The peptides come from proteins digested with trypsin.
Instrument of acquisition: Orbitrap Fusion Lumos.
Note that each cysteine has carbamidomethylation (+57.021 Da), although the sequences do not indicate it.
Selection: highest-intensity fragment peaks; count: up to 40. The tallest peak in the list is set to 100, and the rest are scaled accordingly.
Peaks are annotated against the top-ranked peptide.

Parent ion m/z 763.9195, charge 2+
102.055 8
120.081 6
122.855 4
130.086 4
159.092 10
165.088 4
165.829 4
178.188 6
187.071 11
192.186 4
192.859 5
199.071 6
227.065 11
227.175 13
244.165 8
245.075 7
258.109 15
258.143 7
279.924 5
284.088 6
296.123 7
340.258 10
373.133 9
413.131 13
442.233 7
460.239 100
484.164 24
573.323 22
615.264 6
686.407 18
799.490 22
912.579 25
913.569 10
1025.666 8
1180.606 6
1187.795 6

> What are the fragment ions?
y4: 460.239
y5: 573.323
y6: 686.407
y7: 799.490
y8: 912.579
y9: 1025.666
b2: 245.075
b6: 615.264
y1-17: 130.086
y2-18: 258.143
y4-18: 442.233
b2-18: 227.065
b3-18: 284.088
b4-18: 413.131
b5-18: 484.164
a1: 102.055
internal GE: 187.071
internal LL: 227.175
internal GEA: 258.109
internal LLI: 340.258
internal DGEA: 373.133

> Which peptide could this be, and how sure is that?
  EDGEALLILLPSEK	firm, 99%

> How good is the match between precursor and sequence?
Calculation gives m/z 763.9192, hence an error of +0.3 ppm.

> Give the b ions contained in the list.
b2 and b6.